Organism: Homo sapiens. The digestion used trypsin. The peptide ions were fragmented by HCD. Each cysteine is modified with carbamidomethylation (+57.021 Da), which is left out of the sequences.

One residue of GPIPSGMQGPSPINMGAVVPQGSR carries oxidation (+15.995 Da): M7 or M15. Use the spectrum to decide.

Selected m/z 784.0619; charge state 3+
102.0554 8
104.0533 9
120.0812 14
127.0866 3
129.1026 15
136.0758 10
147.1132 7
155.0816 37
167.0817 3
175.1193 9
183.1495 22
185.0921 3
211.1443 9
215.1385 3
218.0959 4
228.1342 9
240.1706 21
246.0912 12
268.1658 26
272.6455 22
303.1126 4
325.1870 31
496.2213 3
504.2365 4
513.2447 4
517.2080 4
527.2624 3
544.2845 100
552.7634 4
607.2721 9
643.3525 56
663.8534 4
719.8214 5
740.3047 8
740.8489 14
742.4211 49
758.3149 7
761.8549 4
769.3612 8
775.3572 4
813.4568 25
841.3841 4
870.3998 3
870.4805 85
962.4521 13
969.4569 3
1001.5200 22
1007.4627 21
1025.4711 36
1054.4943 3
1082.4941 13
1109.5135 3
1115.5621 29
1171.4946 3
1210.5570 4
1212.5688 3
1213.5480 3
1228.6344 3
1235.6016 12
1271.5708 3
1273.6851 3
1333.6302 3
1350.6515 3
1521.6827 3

There is a fit between y10 at 1001.5200, b11 at 1025.4711 and y11 at 1115.5621 and M7, and none between y10 at 1001.5200, b11 at 1025.4711 and y11 at 1115.5621 and M15. The answer is M7, corresponding to GPIPSGM[Oxidation]QGPSPINMGAVVPQGSR.

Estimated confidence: near certain
Peak identities: 104.0533 immonium M, 127.0866 a2, 155.0816 b2, 167.0817 internal PS-H2O, 175.1193 y1, 183.1495 internal PI-CO, 185.0921 internal PS, 211.1443 internal PI, 218.0959 internal NM-CO, 228.1342 internal IN, 240.1706 a3, 246.0912 internal NM, 268.1658 b3, 272.6455 y5++, 303.1126 internal NMG, 325.1870 internal PIN, 517.2080 internal PSGM[Oxidation]Q, 527.2624 y5-NH3, 544.2845 y5, 643.3525 y6, 742.4211 y7, 813.4568 y8, 841.3841 b9, 870.4805 y9, 1001.5200 y10, 1007.4627 b11-H2O, 1025.4711 b11, 1115.5621 y11, 1235.6016 b13